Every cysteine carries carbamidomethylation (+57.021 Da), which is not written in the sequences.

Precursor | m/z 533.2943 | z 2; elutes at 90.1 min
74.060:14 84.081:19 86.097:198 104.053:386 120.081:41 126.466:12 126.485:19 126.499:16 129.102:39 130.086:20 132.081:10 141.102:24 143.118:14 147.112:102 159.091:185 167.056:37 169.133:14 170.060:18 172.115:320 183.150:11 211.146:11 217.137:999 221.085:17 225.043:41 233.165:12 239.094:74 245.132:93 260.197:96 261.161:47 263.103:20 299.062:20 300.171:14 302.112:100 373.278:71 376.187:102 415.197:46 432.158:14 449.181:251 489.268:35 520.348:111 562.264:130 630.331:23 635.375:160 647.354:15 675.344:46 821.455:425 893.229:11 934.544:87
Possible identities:
1) MLWDFLIK, probability 0.99
PTMs: none
Elemental formula: C53H80N10O11S
Precursor error: +1.1 ppm
From protein: YEATS domain-containing protein (SMACR_01880, A0A8S8ZX23)
Location: 273-280
Taxon: Sordaria macrospora
Ions assigned: [(217.137, "a2"), (821.455, "y6"), (104.053, "imm(M)"), (449.181, "internal-WDF"), (86.097, "imm(L/I)"), (159.091, "imm(W)"), (635.375, "y5"), (562.264, "internal-LWDF"), (520.348, "y4"), (147.112, "y1"), (376.187, "internal-DFL"), (302.112, "internal-WD"), (260.197, "y2"), (245.132, "b2"), (934.544, "y7"), (373.278, "y3"), (261.161, "internal-FL"), (415.197, "internal-LWD"), (120.081, "imm(F)"), (129.102, "y1-H2O"), (489.268, "internal-DFLI"), (130.086, "y1-NH3"), (263.103, "internal-DF"), (84.081, "imm(K-NH3)"), (300.171, "internal-LW"), (233.165, "internal-FL-CO")]

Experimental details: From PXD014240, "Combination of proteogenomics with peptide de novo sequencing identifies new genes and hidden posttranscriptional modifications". The biological source of the sample is Sordaria macrospora. Sample conditions: strain: R19027 (wild type); genotype: wild type; genome: PRJNA391581; material: mycelium; time: 7 days; medium: BMM liquid medium; method: trypsin digestion, pH 8. The enzyme used for digestion was trypsin.